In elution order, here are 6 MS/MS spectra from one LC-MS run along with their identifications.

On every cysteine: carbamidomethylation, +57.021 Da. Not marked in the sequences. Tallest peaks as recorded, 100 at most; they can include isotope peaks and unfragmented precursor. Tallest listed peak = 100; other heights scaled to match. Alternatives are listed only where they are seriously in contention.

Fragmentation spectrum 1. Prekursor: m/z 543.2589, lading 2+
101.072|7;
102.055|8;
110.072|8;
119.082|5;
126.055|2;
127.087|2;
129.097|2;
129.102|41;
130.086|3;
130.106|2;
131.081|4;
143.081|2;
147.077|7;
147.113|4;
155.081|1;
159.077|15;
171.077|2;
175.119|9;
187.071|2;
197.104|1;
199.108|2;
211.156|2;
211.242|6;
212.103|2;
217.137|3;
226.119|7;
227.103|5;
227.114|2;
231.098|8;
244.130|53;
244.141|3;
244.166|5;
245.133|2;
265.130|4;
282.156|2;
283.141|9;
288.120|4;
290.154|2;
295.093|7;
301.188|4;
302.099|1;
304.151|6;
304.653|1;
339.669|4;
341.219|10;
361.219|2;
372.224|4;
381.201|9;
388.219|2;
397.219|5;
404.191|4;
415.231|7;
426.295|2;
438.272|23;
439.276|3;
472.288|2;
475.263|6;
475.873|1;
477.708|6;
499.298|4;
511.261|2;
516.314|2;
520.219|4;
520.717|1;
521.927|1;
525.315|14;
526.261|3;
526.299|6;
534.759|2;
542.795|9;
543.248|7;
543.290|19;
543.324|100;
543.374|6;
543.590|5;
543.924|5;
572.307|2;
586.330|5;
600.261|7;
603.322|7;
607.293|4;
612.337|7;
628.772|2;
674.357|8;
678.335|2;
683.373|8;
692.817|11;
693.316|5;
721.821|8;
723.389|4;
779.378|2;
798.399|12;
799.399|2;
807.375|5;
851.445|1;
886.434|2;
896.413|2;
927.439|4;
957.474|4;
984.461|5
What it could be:
1. TGEDASSPPPK [high]
Elemental formula: C45H72N12O19; Order taken from the database: none
Ion assignments: 147.113 y1 | 244.166 y2 | 341.219 y3 | 438.272 y4 | 612.337 y6 | 683.373 y7 | 798.399 y8 | 927.439 y9 | 984.461 y10 | 159.077 b2 | 288.120 b3 | 129.102 y1-H2O | 130.086 y1-NH3 | 131.081 a2 | 302.099 GED internal | 102.055 imm. E | 130.106 y1-H2O iso1 | 439.276 y4 iso1 | 799.399 y8 iso1

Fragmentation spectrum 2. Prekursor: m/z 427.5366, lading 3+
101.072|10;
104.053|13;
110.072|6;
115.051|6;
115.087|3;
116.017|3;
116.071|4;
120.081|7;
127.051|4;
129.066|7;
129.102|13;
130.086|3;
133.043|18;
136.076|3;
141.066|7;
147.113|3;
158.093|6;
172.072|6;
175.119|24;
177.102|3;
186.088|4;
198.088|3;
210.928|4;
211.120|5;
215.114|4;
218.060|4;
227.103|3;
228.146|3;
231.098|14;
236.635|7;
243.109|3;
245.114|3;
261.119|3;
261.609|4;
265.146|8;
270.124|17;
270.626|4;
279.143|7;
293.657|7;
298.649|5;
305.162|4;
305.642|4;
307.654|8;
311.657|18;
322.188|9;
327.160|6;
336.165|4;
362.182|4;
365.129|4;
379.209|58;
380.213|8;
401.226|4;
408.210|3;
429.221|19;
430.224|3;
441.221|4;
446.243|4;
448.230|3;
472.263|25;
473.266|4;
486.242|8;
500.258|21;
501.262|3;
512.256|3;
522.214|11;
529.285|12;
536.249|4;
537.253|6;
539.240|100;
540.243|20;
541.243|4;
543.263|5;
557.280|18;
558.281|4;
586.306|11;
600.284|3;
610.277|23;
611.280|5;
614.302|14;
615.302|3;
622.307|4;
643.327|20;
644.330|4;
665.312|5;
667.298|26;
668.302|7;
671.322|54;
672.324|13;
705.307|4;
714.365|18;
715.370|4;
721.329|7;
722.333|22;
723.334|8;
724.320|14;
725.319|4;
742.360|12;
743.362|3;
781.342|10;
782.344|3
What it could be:
1. ARSGGAGGGACGFR [high]
Elemental formula: C50H81N21O17S; Order taken from the database: A1-R2
Ion assignments: 175.119 y1 | 322.188 y2 | 379.209 y3 | 539.240 y4 | 270.124 y4 2+ | 610.277 y5 | 305.642 y5 2+ | 667.298 y6 | 724.320 y7 | 781.342 y8 | 228.146 b2 | 158.093 b3 2+ | 429.221 b5 | 215.114 b5 2+ | 500.258 b6 | 557.280 b7 | 279.143 b7 2+ | 614.302 b8 | 307.654 b8 2+ | 671.322 b9 | 336.165 b9 2+ | 742.360 b10 | 305.162 y2-NH3 | 362.182 y3-NH3 | 522.214 y4-NH3 | 261.609 y4-NH3 2+ | 211.120 b2-NH3 | 298.649 b8-H2O 2+ | 327.160 b9-H2O 2+ | 401.226 a5 | 472.263 a6 | 529.285 a7 | 586.306 a8 | 643.327 a9 | 714.365 a10 | 101.072 GA-CO internal | 115.051 GG internal | 129.066 GA internal | 172.072 GGG internal | 186.088 GGA internal | 218.060 CG internal | 243.109 GGAG internal | 365.129 CGF internal | 120.081 imm. F | 133.043 imm. C(cam) | 270.626 y4 2+ iso1 | 380.213 y3 iso1 | 430.224 b5 iso1 | 473.266 a6 iso1 | 501.262 b6 iso1 | 540.243 y4 iso1 | 541.243 y4 iso2 | 558.281 b7 iso1 | 611.280 y5 iso1 | 615.302 b8 iso1 | 644.330 a9 iso1 | 668.302 y6 iso1 | 672.324 b9 iso1 | 715.370 a10 iso1 | 725.319 y7 iso1 | 743.362 b10 iso1 | 782.344 y8 iso1

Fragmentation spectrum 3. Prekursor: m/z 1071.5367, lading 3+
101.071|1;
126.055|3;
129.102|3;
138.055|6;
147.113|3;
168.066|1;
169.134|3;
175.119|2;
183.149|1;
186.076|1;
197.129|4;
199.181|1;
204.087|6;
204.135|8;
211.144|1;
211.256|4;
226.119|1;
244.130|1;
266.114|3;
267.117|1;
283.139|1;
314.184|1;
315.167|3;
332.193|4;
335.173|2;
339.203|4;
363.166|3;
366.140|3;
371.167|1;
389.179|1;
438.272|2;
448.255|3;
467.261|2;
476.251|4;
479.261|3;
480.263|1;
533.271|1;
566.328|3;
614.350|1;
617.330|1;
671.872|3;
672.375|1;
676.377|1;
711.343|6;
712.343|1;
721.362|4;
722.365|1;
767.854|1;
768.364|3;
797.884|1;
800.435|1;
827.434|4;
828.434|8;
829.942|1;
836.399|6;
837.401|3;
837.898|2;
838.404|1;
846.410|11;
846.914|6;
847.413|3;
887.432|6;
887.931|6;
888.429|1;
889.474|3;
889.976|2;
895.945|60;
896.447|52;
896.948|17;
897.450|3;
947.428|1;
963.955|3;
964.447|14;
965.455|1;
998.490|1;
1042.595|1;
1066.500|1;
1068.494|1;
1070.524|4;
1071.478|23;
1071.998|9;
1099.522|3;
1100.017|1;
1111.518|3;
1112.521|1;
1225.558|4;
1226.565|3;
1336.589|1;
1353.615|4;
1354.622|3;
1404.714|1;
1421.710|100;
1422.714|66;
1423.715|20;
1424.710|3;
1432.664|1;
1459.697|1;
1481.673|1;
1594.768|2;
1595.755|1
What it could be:
1. DSTSDLIPAPPLSKVPLQQNFQDNQFQGK [fairly high]
Elemental formula: C142H222N38O47; Order taken from the database: D1-K14, Q22-D23, N24-Q25
Ion assignments: 147.113 y1 | 204.135 y2 | 332.193 y3 | 479.261 y4 | 721.362 y6 | 964.447 y8 | 1111.518 y9 | 1225.558 y10 | 1353.615 y11 | 1481.673 y12 | 1594.768 y13 | 797.884 y13 2+ | 846.410 y14 2+ | 895.945 y15 2+ | 129.102 y1-H2O | 314.184 y3-H2O | 315.167 y3-NH3 | 947.428 y8-NH3 | 1336.589 y11-NH3 | 887.432 y15-NH3 2+ | 339.203 PLQ internal | 371.167 QQN internal | 438.272 VPLQ internal | 467.261 PLQQ internal | 101.071 imm. Q | 480.263 y4 iso1 | 722.365 y6 iso1 | 846.914 y14 2+ iso1 | 847.413 y14 2+ iso2 | 887.931 y15-NH3 2+ iso1 | 888.429 y15-NH3 2+ iso2 | 896.447 y15 2+ iso1 | 896.948 y15 2+ iso2 | 897.450 y15 2+ iso3 | 965.455 y8 iso1 | 1112.521 y9 iso1 | 1226.565 y10 iso1 | 1354.622 y11 iso1

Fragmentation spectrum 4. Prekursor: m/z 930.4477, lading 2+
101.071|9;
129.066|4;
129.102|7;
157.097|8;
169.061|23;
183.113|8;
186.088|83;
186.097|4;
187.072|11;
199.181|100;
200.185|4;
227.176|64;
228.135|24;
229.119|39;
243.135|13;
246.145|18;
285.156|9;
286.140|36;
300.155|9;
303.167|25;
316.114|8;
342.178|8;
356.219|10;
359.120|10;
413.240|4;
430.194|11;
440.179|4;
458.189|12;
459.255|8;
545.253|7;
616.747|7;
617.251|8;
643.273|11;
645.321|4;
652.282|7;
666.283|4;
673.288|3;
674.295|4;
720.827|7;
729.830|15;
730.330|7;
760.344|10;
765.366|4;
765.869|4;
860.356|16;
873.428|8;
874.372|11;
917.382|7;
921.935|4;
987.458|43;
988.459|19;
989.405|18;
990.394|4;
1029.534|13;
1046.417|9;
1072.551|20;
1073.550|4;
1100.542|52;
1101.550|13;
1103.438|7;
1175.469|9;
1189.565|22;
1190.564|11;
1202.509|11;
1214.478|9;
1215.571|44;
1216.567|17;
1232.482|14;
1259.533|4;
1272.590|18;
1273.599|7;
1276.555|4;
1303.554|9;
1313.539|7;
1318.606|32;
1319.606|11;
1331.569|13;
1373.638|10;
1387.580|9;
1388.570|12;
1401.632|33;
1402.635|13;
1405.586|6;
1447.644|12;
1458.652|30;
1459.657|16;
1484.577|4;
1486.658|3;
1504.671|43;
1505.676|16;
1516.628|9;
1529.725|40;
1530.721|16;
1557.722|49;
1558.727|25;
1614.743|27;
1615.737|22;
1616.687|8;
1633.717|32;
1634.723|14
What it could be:
1. LLEGEECRLN[+0.9840]GEGVGQV [high]
Elemental formula: C76H126N22O30S; Order taken from the database: Q16-V17
Ion assignments: 246.145 y2 | 303.167 y3 | 459.255 y5 | 645.321 y7 | 760.344 y8 | 873.428 y9 | 1029.534 y10 | 1189.565 y11 | 1318.606 y12 | 1447.644 y13 | 1504.671 y14 | 1633.717 y15 | 227.176 b2 | 356.219 b3 | 413.240 b4 | 987.458 b8 | 1100.542 b9 | 1215.571 b10 | 1272.590 b11 | 1401.632 b12 | 1458.652 b13 | 729.830 b13 2+ | 1557.722 b14 | 1614.743 b15 | 228.135 y2-H2O | 229.119 y2-NH3 | 285.156 y3-H2O | 286.140 y3-NH3 | 1486.658 y14-H2O | 1616.687 y15-NH3 | 720.827 b13-H2O 2+ | 199.181 a2 | 1072.551 a9 | 1373.638 a12 | 1529.725 a14 | 129.102 GV-CO internal | 157.097 GV internal | 169.061 EG-H2O internal | 186.088 GQ internal | 187.072 EG internal | 243.135 LE internal | 300.155 LEG internal | 316.114 EGE internal | 342.178 GVGQ internal | 359.120 N[+0.9840]GEG internal | 545.253 CRLN[+0.9840] internal | 101.071 imm. Q | 200.185 a2 iso1 | 730.330 b13 2+ iso1 | 988.459 b8 iso1 | 1073.550 a9 iso1 | 1101.550 b9 iso1 | 1190.564 y11 iso1 | 1216.567 b10 iso1 | 1273.599 b11 iso1 | 1319.606 y12 iso1 | 1402.635 b12 iso1 | 1459.657 b13 iso1 | 1505.676 y14 iso1 | 1530.721 a14 iso1 | 1558.727 b14 iso1 | 1615.737 b15 iso1 | 1634.723 y15 iso1

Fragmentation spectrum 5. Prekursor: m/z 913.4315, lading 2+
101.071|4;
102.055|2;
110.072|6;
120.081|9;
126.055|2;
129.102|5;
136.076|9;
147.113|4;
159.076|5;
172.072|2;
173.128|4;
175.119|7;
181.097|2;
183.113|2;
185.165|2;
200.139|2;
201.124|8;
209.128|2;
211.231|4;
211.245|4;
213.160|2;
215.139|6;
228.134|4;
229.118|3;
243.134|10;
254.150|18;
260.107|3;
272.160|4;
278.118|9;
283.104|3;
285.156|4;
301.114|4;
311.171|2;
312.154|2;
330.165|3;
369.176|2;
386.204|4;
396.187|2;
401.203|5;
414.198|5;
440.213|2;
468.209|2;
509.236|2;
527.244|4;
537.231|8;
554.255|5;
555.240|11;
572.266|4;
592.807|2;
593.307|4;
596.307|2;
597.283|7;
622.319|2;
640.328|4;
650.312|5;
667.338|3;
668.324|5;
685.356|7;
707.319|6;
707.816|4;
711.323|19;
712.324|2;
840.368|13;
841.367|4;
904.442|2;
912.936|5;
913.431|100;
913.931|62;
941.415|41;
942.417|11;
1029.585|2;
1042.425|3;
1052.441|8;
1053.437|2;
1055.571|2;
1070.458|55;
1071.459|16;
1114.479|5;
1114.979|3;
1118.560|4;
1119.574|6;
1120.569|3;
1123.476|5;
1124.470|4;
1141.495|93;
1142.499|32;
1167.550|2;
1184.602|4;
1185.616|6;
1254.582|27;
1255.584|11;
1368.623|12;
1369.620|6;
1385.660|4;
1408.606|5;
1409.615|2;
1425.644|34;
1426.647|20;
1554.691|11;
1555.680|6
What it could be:
1. ASLEGNLAETENRYCV [fairly high]
Elemental formula: C75H120N22O29S; Order taken from the database: A1-S2, C15-V16
Ion assignments: 278.118 y2 | 597.283 y4 | 711.323 y5 | 840.368 y6 | 941.415 y7 | 1070.458 y8 | 1141.495 y9 | 1254.582 y10 | 1368.623 y11 | 1425.644 y12 | 1554.691 y13 | 159.076 b2 | 272.160 b3 | 401.203 b4 | 572.266 b6 | 685.356 b7 | 1385.660 b13 | 260.107 y2-H2O | 1052.441 y8-H2O | 1123.476 y9-H2O | 1408.606 y12-NH3 | 254.150 b3-H2O | 440.213 b5-H2O | 554.255 b6-H2O | 555.240 b6-NH3 | 667.338 b7-H2O | 668.324 b7-NH3 | 172.072 GN internal | 173.128 SL-CO internal | 183.113 SL-H2O internal | 200.139 NL-CO internal | 201.124 SL internal | 215.139 LE-CO internal | 228.134 NL internal | 243.134 LE internal | 283.104 EGN-H2O internal | 285.156 GNL internal | 301.114 EGN internal | 312.154 SLE-H2O internal | 330.165 SLE internal | 414.198 LEGN internal | 102.055 imm. E | 136.076 imm. Y | 712.324 y5 iso1 | 841.367 y6 iso1 | 942.417 y7 iso1 | 1053.437 y8-H2O iso1 | 1071.459 y8 iso1 | 1124.470 y9-H2O iso1 | 1142.499 y9 iso1 | 1255.584 y10 iso1 | 1369.620 y11 iso1 | 1409.615 y12-NH3 iso1 | 1426.647 y12 iso1

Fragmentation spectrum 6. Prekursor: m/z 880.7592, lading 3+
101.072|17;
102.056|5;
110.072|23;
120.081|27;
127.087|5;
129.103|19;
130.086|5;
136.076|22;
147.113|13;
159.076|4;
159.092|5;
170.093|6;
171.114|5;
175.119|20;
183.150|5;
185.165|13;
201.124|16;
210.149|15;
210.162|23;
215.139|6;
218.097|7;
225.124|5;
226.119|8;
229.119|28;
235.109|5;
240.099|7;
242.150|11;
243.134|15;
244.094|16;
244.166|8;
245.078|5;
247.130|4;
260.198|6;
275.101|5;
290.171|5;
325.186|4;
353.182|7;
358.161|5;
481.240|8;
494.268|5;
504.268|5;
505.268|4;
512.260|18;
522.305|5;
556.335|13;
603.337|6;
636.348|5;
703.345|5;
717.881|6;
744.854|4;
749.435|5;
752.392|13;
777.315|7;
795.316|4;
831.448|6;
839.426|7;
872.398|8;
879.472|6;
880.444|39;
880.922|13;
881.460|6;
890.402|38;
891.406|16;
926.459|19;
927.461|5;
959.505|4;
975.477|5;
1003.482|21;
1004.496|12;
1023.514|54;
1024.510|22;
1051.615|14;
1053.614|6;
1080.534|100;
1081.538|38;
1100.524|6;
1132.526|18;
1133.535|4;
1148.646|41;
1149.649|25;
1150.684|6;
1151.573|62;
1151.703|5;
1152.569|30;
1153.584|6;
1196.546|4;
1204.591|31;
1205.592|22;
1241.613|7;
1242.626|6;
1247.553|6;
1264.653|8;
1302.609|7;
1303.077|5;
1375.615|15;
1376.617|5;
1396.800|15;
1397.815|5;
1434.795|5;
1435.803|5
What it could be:
1. SSSHNTYLLEDQLAGPSSTEAYIR as its M+1 isotope [fairly high]
Elemental formula: C113H175N31O42; Order taken from the database: S1-Y7, T19-E20, A21-I23
Ion assignments: 175.119 y1 | 522.305 y4 | 752.392 y6 | 839.426 y7 | 926.459 y8 | 1023.514 y9 | 512.260 y9 2+ | 1080.534 y10 | 1151.573 y11 | 1264.653 y12 | 777.315 b7 | 890.402 b8 | 1003.482 b9 | 1132.526 b10 | 1247.553 b11 | 1375.615 b12 | 744.854 b13 2+ | 244.094 b3-H2O | 872.398 b8-H2O | 215.139 LE-CO internal | 225.124 LE-H2O internal | 226.119 AGP internal | 235.109 AY internal | 242.150 QL internal | 243.134 LE internal | 245.078 ED internal | 358.161 LED internal | 101.072 imm. Q | 102.056 imm. E | 110.072 imm. H | 136.076 imm. Y | 891.406 b8 iso1 | 927.461 y8 iso1 | 1024.510 y9 iso1 | 1081.538 y10 iso1 | 1133.535 b10 iso1 | 1152.569 y11 iso1 | 1376.617 b12 iso1

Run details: The biological source of the sample is Homo sapiens. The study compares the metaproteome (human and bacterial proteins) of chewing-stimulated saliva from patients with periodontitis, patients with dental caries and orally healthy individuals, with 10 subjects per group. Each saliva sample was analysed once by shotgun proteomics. Recorded for this sample: material: stimulated saliva; extract: LysC and trypsin digest; method: nano-LC C18 reversed phase, Q Exactive HF, top12 DDA HCD. Fragmentation by HCD.